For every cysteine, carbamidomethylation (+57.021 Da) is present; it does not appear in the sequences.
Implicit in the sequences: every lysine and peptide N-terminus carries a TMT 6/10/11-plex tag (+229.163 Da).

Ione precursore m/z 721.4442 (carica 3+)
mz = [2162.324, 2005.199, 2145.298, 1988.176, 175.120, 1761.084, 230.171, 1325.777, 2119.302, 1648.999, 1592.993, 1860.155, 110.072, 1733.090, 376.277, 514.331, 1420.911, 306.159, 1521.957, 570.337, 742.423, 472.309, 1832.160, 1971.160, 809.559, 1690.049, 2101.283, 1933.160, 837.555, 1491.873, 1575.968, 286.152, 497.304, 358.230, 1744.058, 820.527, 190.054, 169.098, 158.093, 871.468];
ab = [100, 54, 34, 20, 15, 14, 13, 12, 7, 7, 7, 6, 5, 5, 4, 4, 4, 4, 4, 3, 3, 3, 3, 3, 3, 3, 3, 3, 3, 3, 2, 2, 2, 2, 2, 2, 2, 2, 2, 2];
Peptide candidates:
1) QRPLLPKETAPAVQR - confident, 99%
Formula: C91[13C]8H170N26[15N]2O25; Monoisotopic mass: 2161.3101 Da; Precursor mass error: +0.3 ppm; Bond coverage: 11 of 14; Protein match: MYND-type zinc finger-containing chromatin reader ZMYND8 (ZMYND8, Q9ULU4); Protein positions: 802-816; Taxon: Homo sapiens; Precursor neutral mass: 2161.311 Da
Peak identities:
  2162.32 precursor
  175.12 y1
  1761.08 b12
  230.17 cleaved tag
  1325.78 y10
  1649.00 y13
  1592.99 b10
  1860.16 b13
  1733.09 a12
  514.33 b2
  1420.91 b8
  1521.96 b9
  570.34 y5
  742.42 y7
  1832.16 a13
  809.56 a5
  1690.05 b11
  837.56 b5
  1575.97 b10-NH3
  286.15 y2-NH3
  497.30 b2-NH3
  358.23 b1
  1744.06 b12-NH3
  820.53 b5-NH3
  158.09 y1-NH3
  871.47 y8

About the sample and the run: Sample: Homo sapiens. Experimental condition: strain: iPSC line with NKX2-1 GFP and SFTPC tdTomato reporters; material: iPSC-derived alveolar epithelial type 2 cells; genotype: doxycycline-inducible KRAS G12D in AAVS1; extract: whole proteome; tmt mix: doxycycline vs vehicle. Digested with trypsin. Data were collected on Q Exactive HF-X. Fragment peaks have been charge-reduced to 1+ wherever their charge could be determined.